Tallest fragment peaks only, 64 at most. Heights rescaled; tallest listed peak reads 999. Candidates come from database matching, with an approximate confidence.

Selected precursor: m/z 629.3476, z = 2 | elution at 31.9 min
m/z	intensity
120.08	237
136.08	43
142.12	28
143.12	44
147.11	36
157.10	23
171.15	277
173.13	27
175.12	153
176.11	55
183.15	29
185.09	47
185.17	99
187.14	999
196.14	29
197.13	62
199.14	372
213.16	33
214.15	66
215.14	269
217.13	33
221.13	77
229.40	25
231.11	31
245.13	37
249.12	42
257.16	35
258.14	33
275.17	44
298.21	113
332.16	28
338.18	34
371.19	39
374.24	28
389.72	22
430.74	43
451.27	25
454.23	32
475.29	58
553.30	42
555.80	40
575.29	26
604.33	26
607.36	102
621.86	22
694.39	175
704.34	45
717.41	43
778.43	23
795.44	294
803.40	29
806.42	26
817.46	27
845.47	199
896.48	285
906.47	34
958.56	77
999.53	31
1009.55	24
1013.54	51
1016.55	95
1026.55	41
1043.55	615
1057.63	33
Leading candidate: TIFTTSGVLYR
Match probability: 99%
Competing matches: -
Formula: C58H92N14O17 | Calculated mass: 1256.6765 Da | Error: +3.3 ppm | Cleavages seen: 8 of 10
Peaks accounted for: a2+ at 187.14 | y9+ at 1043.55 | y7+ at 795.44 | y8+ at 896.48 | b2+ at 215.14 | F immonium at 120.08 | y6+ at 694.39 | y1+ at 175.12 | y5+ at 607.36 | internal-VL-CO at 185.17 | internal-FT-CO at 221.13 | b2-H2O+ at 197.13 | Y immonium at 136.08 | internal-FT at 249.12 | y2+ at 338.18 | internal-VL at 213.16 | internal-FT-H2O at 231.11 | y3+ at 451.27 | internal-GV at 157.10
Probable co-eluting peptide: VVVIGALETVQK [z=2] - y1+ at 147.11 | b2+ at 199.14 | y2+ at 275.17 | b3+ at 298.21 | y3+ at 374.24 | y4+ at 475.29 | y5+ at 604.33 | y6+ at 717.41 | y8+ at 845.47 | y9+ at 958.56 | y10+ at 1057.63

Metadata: The proteins underwent trypsin digestion. Which instrument? Q Exactive.